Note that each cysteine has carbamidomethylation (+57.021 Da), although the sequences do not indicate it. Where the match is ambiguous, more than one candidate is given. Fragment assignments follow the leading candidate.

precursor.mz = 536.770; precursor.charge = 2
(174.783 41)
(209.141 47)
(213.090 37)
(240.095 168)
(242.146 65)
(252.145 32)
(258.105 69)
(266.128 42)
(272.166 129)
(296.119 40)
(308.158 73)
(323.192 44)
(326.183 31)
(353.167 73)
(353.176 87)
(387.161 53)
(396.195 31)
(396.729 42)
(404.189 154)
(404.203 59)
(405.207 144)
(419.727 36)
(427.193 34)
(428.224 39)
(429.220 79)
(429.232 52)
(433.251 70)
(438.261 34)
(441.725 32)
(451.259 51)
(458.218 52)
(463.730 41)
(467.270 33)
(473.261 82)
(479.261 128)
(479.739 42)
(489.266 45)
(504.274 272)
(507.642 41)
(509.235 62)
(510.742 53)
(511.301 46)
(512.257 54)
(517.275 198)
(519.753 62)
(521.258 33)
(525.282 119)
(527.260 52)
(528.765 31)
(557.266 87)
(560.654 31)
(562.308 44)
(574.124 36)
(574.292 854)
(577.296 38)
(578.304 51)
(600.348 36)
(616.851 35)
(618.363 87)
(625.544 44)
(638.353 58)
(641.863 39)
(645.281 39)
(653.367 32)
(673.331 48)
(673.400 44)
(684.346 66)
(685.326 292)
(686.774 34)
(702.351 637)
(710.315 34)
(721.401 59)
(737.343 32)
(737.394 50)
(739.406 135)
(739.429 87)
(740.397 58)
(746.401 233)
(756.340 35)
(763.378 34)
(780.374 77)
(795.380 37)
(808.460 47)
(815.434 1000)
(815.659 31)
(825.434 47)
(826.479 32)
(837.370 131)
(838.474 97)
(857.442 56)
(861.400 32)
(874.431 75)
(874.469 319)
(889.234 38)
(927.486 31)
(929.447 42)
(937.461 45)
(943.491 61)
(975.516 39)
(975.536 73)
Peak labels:
y3 +NDR: 404.189
y4 +L: 517.275
y5 +G: 574.292
y6 +Q: 702.351
y7 +L: 815.434
y8 +Q: 943.491
b2 +EQ: 258.105
y3-17: 387.161
y5-17: 557.266
y6-18: 684.346
y6-17: 685.326
b2-18: 240.095
b3-18: 353.176
Likeliest peptide: EQLQGLNDR
Confidence: confident
Elemental formula: C43H73N15O17; Matched intensity: 41%; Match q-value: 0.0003

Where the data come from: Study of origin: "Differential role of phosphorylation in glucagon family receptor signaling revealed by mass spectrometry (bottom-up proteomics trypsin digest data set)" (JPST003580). This sample is of Homo sapiens origin. Sample details: strain: FreeStyle 293-F; material: cells; treatment: vehicle (DMSO); time: 10 min. The peptides come from proteins digested with trypsin.